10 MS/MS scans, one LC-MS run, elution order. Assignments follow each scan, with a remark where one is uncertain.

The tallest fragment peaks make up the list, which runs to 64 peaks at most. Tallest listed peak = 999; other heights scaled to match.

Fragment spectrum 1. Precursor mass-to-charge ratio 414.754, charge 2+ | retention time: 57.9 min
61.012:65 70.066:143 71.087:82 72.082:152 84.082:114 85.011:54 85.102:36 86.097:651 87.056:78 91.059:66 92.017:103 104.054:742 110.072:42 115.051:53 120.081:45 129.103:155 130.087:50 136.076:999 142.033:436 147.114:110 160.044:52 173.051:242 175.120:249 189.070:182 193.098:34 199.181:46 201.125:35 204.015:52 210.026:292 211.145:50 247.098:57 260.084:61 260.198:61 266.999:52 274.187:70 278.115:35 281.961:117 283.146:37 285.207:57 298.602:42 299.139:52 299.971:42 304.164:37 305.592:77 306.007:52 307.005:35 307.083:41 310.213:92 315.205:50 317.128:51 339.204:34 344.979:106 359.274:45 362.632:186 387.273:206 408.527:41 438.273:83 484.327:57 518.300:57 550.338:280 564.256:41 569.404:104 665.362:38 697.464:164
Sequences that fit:
#1 MGAPIVIK (prob. 0.99)
PTMs: none; Elemental formula: C38H69N9O9S; Calculated mass: 827.4939 Da
Ion assignments: y1 at 147.114; y2 at 260.198; y5 at 569.404; y5(2+) at 285.207; y7 at 697.464; b2 at 189.070; y1-18 at 129.103; y1-17 at 130.087; PIV internal at 310.213; GAPI internal at 339.204; P immonium at 70.066; V immonium at 72.082; K-17 immonium at 84.082; L/I immonium at 86.097; M immonium at 104.054

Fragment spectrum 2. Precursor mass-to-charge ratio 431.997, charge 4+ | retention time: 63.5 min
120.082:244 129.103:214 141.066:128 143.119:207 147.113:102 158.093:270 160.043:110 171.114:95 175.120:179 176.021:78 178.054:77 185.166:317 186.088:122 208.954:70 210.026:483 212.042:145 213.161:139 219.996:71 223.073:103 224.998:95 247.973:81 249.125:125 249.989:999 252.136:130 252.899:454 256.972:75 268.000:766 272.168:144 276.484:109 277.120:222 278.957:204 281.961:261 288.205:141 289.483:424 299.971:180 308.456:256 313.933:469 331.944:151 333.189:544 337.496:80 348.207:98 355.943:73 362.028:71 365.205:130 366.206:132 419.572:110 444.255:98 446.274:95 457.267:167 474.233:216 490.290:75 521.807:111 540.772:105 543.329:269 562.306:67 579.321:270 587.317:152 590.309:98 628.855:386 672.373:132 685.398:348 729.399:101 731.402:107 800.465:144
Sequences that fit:
#1 NAAVLVDNKKEPIGTR (prob. 0.99)
PTMs: none; Elemental formula: C74H129N23O24; Calculated mass: 1723.9581 Da
Ion assignments: y1 at 175.120; y3 at 333.189; y4 at 446.274; y5 at 543.329; y5(2+) at 272.168; y6 at 672.373; y7 at 800.465; y9(2+) at 521.807; y9(3+) at 348.207; y10(2+) at 579.321; y11(2+) at 628.855; y11(3+) at 419.572; y12(2+) at 685.398; y12(3+) at 457.267; y13(3+) at 490.290; b2 at 186.088; a2 at 158.093

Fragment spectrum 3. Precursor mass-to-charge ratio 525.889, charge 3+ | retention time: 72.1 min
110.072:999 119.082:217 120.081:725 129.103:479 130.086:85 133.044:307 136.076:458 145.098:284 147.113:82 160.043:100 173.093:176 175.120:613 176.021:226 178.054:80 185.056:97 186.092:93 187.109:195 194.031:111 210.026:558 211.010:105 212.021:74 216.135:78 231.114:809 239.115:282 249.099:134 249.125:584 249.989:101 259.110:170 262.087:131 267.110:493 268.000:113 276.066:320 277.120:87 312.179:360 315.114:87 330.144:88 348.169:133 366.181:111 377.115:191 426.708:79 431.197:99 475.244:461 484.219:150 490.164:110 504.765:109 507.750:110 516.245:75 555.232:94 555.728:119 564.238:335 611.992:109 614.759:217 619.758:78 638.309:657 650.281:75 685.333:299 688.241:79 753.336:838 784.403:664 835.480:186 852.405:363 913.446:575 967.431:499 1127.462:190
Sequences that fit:
#1 EFATC[Carbamidomethyl]DVDYYHR (prob. 0.99)
PTMs: carbamidomethylation on C5; Elemental formula: C69H94N18O23S; Calculated mass: 1574.6460 Da
Ion assignments: y1 at 175.120; y2 at 312.179; y3 at 475.244; y4 at 638.309; y5 at 753.336; y6 at 852.405; y6(2+) at 426.708; y7 at 967.431; y7(2+) at 484.219; y8 at 1127.462; y8(2+) at 564.238; y9(2+) at 614.759; y10(2+) at 650.281; b2 at 277.120; y8-18(2+) at 555.232; y8-17(2+) at 555.728; b2-18 at 259.110; b3-18 at 330.144; b4-18 at 431.197; a2 at 249.125; AT-28 internal at 145.098; AT internal at 173.093; TC[Carbamidomethyl] internal at 262.087; C[Carbamidomethyl]D internal at 276.066; TC[Carbamidomethyl]D internal at 377.115; C[Carbamidomethyl]DVD internal at 490.164; H immonium at 110.072; F immonium at 120.081; C(cam) immonium at 133.044; Y immonium at 136.076

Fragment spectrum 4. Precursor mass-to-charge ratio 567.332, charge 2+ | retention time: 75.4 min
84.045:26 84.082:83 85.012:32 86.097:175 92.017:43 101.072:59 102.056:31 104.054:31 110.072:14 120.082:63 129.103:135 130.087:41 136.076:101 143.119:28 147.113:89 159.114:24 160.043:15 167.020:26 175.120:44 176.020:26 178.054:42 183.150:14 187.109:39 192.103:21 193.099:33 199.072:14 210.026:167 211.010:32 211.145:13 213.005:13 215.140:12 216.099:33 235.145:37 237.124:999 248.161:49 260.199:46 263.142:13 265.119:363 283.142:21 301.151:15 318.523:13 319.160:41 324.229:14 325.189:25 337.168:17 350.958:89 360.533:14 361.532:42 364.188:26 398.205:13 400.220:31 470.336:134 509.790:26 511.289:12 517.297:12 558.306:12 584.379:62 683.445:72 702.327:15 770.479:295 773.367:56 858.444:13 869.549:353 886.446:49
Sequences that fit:
#1 TYVSVNPILK (prob. 0.99)
PTMs: none; Elemental formula: C53H88N12O15; Calculated mass: 1132.6492 Da
Ion assignments: y1 at 147.113; y2 at 260.199; y4 at 470.336; y5 at 584.379; y6 at 683.445; y7 at 770.479; y8 at 869.549; b2 at 265.119; b3 at 364.188; y1-18 at 129.103; y1-17 at 130.087; a2 at 237.124; VS-28 internal at 159.114; PI-28 internal at 183.150; VS internal at 187.109; PI internal at 211.145; YV-28 internal at 235.145; YV internal at 263.142; SVN-18 internal at 283.142; SVN internal at 301.151; PIL internal at 324.229; NPI internal at 325.189; SVNP internal at 398.205; VSVN internal at 400.220; K-17 immonium at 84.082; L/I immonium at 86.097; Y immonium at 136.076

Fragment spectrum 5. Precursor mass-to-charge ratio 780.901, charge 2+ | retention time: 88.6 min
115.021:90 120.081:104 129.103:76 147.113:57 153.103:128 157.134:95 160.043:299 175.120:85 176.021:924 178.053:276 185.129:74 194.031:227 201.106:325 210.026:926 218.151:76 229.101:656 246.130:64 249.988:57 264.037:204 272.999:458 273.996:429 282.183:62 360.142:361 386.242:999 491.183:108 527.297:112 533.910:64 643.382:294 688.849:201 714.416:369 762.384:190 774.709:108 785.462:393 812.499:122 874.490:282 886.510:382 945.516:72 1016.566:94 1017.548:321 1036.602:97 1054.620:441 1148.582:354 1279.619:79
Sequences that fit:
#1 ALPMMMTAAGTVPAAK (prob. 0.99)
PTMs: none; Elemental formula: C67H117N17O19S3; Calculated mass: 1559.7874 Da
Ion assignments: y1 at 147.113; y2 at 218.151; y4 at 386.242; y7 at 643.382; y8 at 714.416; y9 at 785.462; y10 at 886.510; y11 at 1017.548; y12 at 1148.582; y13 at 1279.619; y14(2+) at 688.849; b2 at 185.129; b3 at 282.183; y1-18 at 129.103; a2 at 157.134; PMM internal at 360.142; PMMM internal at 491.183

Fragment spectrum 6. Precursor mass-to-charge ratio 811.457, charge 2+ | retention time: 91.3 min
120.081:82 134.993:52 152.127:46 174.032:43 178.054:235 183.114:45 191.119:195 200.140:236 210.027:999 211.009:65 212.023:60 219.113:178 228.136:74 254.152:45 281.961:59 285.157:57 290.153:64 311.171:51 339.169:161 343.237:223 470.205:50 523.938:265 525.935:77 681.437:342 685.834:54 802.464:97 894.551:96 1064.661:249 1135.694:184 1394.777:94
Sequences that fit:
#1 QVGAMAGINVPLQPVK (prob. 0.90)
PTMs: none; Elemental formula: C72H124N20O20S; Calculated mass: 1620.9021 Da
Ion assignments: y3 at 343.237; y6 at 681.437; y8 at 894.551; y10 at 1064.661; y11 at 1135.694; y14 at 1394.777; b2 at 228.136; b3 at 285.157; b4-17 at 339.169; b5-17 at 470.205; a2 at 200.140; p-18(2+) at 802.464; NVP internal at 311.171

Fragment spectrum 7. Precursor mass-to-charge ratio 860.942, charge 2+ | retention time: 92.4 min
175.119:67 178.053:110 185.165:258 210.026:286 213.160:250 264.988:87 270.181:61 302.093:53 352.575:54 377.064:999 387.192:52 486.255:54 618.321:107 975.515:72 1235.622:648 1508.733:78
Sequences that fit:
#1 VLGTDPYTNEEITLR (prob. 0.90)
PTMs: none; Elemental formula: C75H121N19O27; Calculated mass: 1719.8679 Da
Ion assignments: y1 at 175.119; y8 at 975.515; y10 at 1235.622; y10(2+) at 618.321; y13 at 1508.733; b2 at 213.160; b3 at 270.181; b5 at 486.255; a2 at 185.165

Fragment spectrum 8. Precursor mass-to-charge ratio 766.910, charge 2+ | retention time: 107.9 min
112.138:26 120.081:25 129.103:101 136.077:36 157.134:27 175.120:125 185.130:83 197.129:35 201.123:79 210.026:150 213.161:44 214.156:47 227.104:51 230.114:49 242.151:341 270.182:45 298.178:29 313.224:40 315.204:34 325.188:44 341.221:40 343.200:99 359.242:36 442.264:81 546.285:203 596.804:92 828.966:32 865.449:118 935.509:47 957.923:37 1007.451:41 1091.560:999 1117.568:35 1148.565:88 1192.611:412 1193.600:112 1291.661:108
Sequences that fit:
#1 AGIVTPEMEFVAIR (prob. 0.90)
PTMs: none; Elemental formula: C69H113N17O20S; Calculated mass: 1531.8069 Da
Ion assignments: y1 at 175.120; y3 at 359.242; y7 at 865.449; y9 at 1091.560; y9(2+) at 546.285; y10 at 1192.611; y10(2+) at 596.804; y11 at 1291.661; b3 at 242.151; b4 at 341.221; b5 at 442.264; a3 at 214.156; a4 at 313.224; AI-28 internal at 157.134; AI internal at 185.130; VT internal at 201.123; IV internal at 213.161; PE internal at 227.104; GIV internal at 270.182; VTP internal at 298.178; F immonium at 120.081

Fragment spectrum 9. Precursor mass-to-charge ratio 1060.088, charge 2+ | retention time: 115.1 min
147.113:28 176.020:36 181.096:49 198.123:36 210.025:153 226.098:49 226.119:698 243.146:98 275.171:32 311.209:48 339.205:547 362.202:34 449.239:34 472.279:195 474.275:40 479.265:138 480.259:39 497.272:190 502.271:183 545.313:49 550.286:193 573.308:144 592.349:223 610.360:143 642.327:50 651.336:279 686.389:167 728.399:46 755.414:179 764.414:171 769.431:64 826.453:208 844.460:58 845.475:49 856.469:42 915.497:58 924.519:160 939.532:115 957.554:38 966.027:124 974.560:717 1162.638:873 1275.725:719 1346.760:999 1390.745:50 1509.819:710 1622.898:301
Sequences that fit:
#1 LGTPQLYALTSPLLTTSSGAK (prob. 0.99)
PTMs: none; Elemental formula: C95H159N23O31; Calculated mass: 2118.1572 Da
Ion assignments: y1 at 147.113; y3 at 275.171; y4 at 362.202; y5 at 449.239; y6 at 550.286; y7 at 651.336; y8 at 764.414; y10 at 974.560; y12 at 1162.638; y13 at 1275.725; y14 at 1346.760; y15 at 1509.819; y15(2+) at 755.414; y16 at 1622.898; y18(2+) at 924.519; b5 at 497.272; b6 at 610.360; b8 at 844.460; b9 at 957.554; y12-17(2+) at 573.308; y18-18(2+) at 915.497; y19-18(2+) at 966.027; b5-18 at 479.265; b6-18 at 592.349; b8-18 at 826.453; b9-18 at 939.532; PQ-28 internal at 198.123; PQ internal at 226.119; PQL internal at 339.205; PQLY internal at 502.271; PQLYAL internal at 686.389

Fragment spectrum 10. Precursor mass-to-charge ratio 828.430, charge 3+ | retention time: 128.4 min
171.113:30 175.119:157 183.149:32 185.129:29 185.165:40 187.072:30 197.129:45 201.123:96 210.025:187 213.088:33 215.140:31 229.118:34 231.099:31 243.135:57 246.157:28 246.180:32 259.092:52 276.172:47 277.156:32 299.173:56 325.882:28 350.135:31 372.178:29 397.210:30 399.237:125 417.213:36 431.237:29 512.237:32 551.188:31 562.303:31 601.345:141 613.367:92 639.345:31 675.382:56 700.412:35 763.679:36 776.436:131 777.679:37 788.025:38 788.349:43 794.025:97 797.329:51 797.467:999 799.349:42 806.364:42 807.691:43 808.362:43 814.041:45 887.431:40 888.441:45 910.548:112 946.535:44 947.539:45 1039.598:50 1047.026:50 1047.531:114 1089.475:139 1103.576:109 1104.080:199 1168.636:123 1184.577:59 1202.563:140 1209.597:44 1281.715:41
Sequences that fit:
#1 EYGLEVDPDALIEELPVGLQQR (prob. 0.70)
#2 EYGLEVDPDAIIEELPVGLQQR (prob. 0.25)
I/L variants: identical fragment masses.
Ion assignments for the leading candidate: y1 at 175.119; y3 at 431.237; y5 at 601.345; y6 at 700.412; y7 at 797.467; y7(2+) at 399.237; y8 at 910.548; y9 at 1039.598; y10 at 1168.636; y11 at 1281.715; b3 at 350.135; b7 at 806.364; b10 at 1089.475; b11 at 1202.563; b7-18 at 788.349; GL internal at 171.113; AL internal at 185.129; DA internal at 187.072; PV internal at 197.129; EV-28 internal at 201.123; DP internal at 213.088; LE-28 internal at 215.140; EV internal at 229.118; EE-28 internal at 231.099; LE internal at 243.135; EE internal at 259.092; GLQ internal at 299.173; IEE internal at 372.178; PDAL internal at 397.210

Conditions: The proteins were cleaved with trypsin. Mass spectrometer used: Q Exactive.